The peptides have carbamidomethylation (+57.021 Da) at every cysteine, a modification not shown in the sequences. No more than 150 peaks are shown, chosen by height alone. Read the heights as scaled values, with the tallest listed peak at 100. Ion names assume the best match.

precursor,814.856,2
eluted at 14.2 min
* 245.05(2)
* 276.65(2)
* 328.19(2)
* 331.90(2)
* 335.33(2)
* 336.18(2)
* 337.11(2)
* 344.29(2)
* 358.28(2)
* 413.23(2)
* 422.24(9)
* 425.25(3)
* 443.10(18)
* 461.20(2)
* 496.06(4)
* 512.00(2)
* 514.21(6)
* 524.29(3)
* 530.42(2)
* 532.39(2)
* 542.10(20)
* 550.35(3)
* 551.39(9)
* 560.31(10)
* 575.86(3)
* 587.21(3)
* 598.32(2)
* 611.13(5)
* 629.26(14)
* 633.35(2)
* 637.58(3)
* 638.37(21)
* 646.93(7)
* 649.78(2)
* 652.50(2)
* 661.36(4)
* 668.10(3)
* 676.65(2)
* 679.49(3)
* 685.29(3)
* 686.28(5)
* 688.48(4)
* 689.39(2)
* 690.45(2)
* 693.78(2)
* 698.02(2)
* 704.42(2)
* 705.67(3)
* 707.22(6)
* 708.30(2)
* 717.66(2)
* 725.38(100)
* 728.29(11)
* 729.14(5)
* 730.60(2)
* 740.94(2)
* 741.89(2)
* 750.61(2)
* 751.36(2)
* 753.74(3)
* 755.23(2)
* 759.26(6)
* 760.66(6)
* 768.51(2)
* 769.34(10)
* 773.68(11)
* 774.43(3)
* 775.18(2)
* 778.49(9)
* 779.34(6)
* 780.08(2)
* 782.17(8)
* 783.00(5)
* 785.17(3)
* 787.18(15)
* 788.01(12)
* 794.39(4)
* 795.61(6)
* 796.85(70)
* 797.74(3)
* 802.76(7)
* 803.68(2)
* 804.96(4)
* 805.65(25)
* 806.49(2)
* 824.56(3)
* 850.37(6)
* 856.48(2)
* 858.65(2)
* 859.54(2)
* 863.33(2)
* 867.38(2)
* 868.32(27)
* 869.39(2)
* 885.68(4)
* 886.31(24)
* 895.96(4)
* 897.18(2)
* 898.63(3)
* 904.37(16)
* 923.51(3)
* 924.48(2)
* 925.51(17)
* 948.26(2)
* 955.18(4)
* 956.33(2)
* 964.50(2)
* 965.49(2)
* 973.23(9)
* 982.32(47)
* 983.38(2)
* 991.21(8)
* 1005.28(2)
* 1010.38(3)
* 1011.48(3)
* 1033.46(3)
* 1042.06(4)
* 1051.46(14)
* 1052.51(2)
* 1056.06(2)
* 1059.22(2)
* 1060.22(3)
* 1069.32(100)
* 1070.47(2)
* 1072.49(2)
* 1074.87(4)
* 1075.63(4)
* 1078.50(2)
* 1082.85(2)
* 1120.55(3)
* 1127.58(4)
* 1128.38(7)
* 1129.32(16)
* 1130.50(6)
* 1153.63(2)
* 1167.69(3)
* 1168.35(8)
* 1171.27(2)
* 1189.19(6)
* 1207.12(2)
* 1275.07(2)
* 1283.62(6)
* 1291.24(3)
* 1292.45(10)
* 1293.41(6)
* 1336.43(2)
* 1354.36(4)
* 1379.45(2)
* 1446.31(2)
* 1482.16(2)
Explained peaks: [(328.19, "b3-H2O"), (422.24, "y3"), (443.10, "b4-H2O"), (532.39, "a5"), (542.10, "b5-H2O"), (551.39, "y4"), (560.31, "b5"), (629.26, "b6-H2O"), (638.37, "y5"), (686.28, "b7-H2O"), (704.42, "b7"), (725.38, "y6"), (824.56, "y7"), (886.31, "b9-H2O"), (904.37, "b9"), (925.51, "y8"), (964.50, "y9-H2O"), (982.32, "y9"), (983.38, "y9 M+1"), (1051.46, "y10-H2O"), (1069.32, "y10"), (1070.47, "y10 M+1"), (1168.35, "y11"), (1283.62, "y12")]
Best candidate: ESEDVSGTVSSEM[+15.9949]QK
Match probability: 0.99
Other contenders: -
Calculated mass: 1627.6883 Da; Explained intensity: 45%; Bond coverage: 10 of 14; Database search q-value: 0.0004; Species: Anaerotignum neopropionicum; Neutral mass: 1627.697 Da; Stretches of unproven order: E1-E3, M13-K15

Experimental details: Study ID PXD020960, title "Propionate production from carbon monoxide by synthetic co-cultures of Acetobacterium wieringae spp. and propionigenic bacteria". The study covers Acetobacterium wieringae and Anaerotignum neopropionicum DSM 3847. Sample conditions: strain: Acetobacterium wieringae strain JM + Anaerotignum neopropionicum DSM 3847; material: cell pellet; treatment: carbon monoxide with 20 mM acetate; medium: basal medium with 1 mM formate, 0.1 g/L yeast extract, 20 mM acetate, CO/N2/CO2 (50:30:20) headspace; time: day 15; extract: SDS lysate, in-gel trypsin digest; fraction: gel slice 1. Peptides were generated by digestion with trypsin. Instrument: LTQ Orbitrap; fragmentation: CID. Fragment tolerance: 0.5 m/z.